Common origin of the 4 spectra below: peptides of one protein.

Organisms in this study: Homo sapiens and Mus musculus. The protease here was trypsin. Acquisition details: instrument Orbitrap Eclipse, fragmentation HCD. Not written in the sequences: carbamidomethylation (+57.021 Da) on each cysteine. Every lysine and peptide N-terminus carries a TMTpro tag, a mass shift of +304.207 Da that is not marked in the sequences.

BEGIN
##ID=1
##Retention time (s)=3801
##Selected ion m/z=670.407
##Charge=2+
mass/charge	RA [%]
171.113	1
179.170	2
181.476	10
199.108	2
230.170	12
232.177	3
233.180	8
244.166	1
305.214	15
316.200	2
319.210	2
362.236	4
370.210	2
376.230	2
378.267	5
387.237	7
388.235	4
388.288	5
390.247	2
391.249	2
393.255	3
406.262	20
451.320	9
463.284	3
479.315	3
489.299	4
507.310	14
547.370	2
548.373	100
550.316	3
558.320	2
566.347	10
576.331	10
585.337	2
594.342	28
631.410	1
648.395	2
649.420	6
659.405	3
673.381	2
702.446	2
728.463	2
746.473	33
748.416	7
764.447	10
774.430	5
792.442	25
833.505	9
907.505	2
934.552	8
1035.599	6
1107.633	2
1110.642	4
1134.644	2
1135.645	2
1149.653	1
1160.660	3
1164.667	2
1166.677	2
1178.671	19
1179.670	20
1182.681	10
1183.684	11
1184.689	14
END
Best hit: TTSPTPK (prob. 99%)
Peak labels: int. PT-CO at 171.113; int. PT at 199.108; whole tag at 305.214; a1 at 378.267; b1 at 406.262; y1 at 451.320; a2 at 479.315; b2-H2O at 489.299; b2 at 507.310; y2 at 548.373; a3 at 566.347; b3-H2O at 576.331; b3 at 594.342; y3-H2O at 631.410; y3 at 649.420; b4-H2O at 673.381; y4-H2O at 728.463; y4 at 746.473; a5 at 764.447; b5-H2O at 774.430; b5 at 792.442; y5 at 833.505; y6 at 934.552

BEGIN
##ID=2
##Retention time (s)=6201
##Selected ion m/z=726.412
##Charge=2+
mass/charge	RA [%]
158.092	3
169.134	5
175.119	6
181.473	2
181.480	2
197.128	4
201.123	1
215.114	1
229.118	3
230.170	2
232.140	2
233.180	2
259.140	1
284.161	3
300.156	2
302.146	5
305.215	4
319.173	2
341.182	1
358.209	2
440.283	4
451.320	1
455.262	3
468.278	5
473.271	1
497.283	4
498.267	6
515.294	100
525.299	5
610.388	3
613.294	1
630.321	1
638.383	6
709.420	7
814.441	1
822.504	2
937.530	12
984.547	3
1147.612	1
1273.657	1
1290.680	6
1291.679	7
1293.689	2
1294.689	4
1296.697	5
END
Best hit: YGLALDPVSGR (prob. 99%)
Peak labels: y1-NH3 at 158.092; int. PV-CO at 169.134; y1 at 175.119; int. PV at 197.128; int. LD-CO at 201.123; y2-NH3 at 215.114; int. LD at 229.118; y2 at 232.140; int. PVS at 284.161; int. ALD at 300.156; y3-NH3 at 302.146; whole tag at 305.215; y3 at 319.173; int. PVSG at 341.182; a1 at 440.283; y9-H2O++ at 455.262; b1 at 468.278; y5-H2O at 497.283; y5-NH3 at 498.267; y5 at 515.294; b2 at 525.299; a3 at 610.388; y6-NH3 at 613.294; y6 at 630.321; b3 at 638.383; b4 at 709.420; y8 at 814.441; b5 at 822.504; b6 at 937.530; y10 at 984.547

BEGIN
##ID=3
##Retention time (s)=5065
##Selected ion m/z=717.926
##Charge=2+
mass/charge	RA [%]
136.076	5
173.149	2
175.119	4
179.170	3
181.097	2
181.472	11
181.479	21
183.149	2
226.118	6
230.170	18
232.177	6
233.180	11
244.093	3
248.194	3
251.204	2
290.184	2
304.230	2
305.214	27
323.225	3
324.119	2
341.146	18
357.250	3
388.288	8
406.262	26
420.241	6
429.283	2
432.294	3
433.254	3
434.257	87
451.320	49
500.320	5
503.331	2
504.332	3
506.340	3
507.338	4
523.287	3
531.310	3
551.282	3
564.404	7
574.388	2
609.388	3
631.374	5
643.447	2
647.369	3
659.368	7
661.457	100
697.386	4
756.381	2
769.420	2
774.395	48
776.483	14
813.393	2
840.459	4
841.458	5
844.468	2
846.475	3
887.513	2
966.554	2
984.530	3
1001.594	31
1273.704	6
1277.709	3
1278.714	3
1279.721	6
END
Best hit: EPQDPLK (prob. 99%)
Peak labels: int. PQ at 226.118; int. QD at 244.093; whole tag at 305.214; int. PQD at 341.146; a1 at 406.262; b1 at 434.257; y1 at 451.320; b2 at 531.310; int. PQDPL at 551.282; y2 at 564.404; a3 at 631.374; y3-H2O at 643.447; b3 at 659.368; y3 at 661.457; b4-H2O at 756.381; b4 at 774.395; y4 at 776.483; y5-NH3 at 887.513; b6 at 984.530; y6 at 1001.594

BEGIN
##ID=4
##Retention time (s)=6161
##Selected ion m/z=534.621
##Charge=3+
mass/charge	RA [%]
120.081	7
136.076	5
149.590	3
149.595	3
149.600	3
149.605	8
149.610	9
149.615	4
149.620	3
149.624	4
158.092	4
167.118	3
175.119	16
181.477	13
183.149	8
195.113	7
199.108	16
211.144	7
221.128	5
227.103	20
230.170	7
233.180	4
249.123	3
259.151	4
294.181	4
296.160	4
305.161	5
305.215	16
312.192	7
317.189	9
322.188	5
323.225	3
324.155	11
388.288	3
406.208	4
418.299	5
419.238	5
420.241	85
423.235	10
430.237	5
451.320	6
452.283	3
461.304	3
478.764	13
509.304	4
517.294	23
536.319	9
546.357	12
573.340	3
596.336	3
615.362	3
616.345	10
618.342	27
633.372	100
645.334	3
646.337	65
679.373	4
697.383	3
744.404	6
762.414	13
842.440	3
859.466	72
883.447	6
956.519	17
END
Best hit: DPEPPEPLTFR (prob. 99%)
Peak labels: imm(F) at 120.081; y1-NH3 at 158.092; int. PP-CO at 167.118; y1 at 175.119; int. PL-CO at 183.149; int. PP at 195.113; int. PE-CO at 199.108; int. PL at 211.144; int. TF-CO at 221.128; int. PE at 227.103; int. TF at 249.123; int. PLT-H2O at 294.181; y2-NH3 at 305.161; whole tag at 305.215; int. PLT at 312.192; y5++ at 317.189; y2 at 322.188; int. PEP at 324.155; y3-NH3 at 406.208; b1 at 420.241; y3 at 423.235; y7++ at 430.237; y8++ at 478.764; b2 at 517.294; y4 at 536.319; y5-H2O at 615.362; y5-NH3 at 616.345; a3 at 618.342; y5 at 633.372; b3 at 646.337; y6-H2O at 744.404; y6 at 762.414; y7-NH3 at 842.440; y7 at 859.466; y8 at 956.519

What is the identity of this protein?
Protein bassoon (Bsn, O88737, Mus musculus).